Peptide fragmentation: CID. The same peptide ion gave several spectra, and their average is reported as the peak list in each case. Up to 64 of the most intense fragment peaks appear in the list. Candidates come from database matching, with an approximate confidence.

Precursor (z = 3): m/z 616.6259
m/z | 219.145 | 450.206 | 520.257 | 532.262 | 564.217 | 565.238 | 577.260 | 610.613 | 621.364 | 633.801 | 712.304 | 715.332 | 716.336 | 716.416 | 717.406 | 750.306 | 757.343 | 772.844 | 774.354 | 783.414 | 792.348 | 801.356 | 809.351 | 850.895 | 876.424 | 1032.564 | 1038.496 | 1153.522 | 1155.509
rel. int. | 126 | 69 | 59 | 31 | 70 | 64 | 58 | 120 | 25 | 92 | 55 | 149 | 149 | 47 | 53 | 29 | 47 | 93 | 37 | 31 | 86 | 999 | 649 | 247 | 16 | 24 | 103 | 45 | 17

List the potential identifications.
FVGDYLDTKPFDSMGR
Confidence in the match: 99%

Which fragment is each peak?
{"450.21": "y4", "565.24": "y5", "712.30": "y6", "809.35": "y7", "1038.50": "y9", "1153.52": "y10", "577.26": "y10(2+)", "633.80": "y11(2+)", "715.33": "y12(2+)", "772.84": "y13(2+)", "801.36": "y14(2+)", "850.90": "y15(2+)", "520.26": "b9(2+)", "792.35": "b7-H2O", "219.15": "a2", "610.61": "precursor-H2O(3+)"}

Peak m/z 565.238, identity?
Identity of m/z 565.238: y5 - the last 5 residues (DSMGR), charge 1+.

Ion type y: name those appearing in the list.
y4, y5, y6, y7, y9, y10, y11, y12, y13, y14 and y15.

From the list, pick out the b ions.
b9.